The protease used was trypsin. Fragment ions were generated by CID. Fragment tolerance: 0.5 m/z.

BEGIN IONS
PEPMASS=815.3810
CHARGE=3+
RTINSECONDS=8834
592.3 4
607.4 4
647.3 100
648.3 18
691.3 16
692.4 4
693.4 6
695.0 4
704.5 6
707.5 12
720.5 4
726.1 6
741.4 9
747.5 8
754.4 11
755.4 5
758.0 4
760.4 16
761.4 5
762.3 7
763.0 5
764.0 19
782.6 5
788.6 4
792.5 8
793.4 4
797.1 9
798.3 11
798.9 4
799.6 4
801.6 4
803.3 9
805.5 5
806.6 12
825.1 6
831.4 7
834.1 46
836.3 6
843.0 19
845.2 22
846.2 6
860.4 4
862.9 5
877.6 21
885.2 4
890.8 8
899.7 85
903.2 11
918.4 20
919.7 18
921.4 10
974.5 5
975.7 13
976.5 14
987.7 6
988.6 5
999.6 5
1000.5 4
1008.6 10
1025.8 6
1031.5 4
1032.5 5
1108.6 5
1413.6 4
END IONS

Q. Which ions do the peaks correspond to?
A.
  647.3 y5
  760.4 y6
  831.4 y7
  918.4 y8
  1031.5 y9
  762.3 y13^2
  877.6 y15^2
  1008.6 y17^2
  592.3 b5
  691.3 b6
  792.5 b7
  921.4 b8
  1413.6 b12
  707.5 b12^2
  764.0 b13^2
  843.0 b15^2
  899.7 b16^2
  834.1 b15-H2O^2
  648.3 y5 M+1
  692.4 b6 M+1
  761.4 y6 M+1
  793.4 b7 M+1

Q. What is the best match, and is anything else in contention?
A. DIAEYVTESQNYLSALPENC(+57.02)K
How sure: almost certain
Other possibilities: none close

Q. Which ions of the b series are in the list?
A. b5, b6, b7, b8, b12, b13, b15 and b16.

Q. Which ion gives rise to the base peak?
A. m/z 647.3 represents y5, namely the last 5 residues (PENCK), charge 1+.

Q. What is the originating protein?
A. Dynamin-type G domain-containing protein (A0A8W8K731), residues 45 to 65; number of other genes with the same peptide: 1.

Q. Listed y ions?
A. y5, y6, y7, y8, y9, y13, y15 and y17.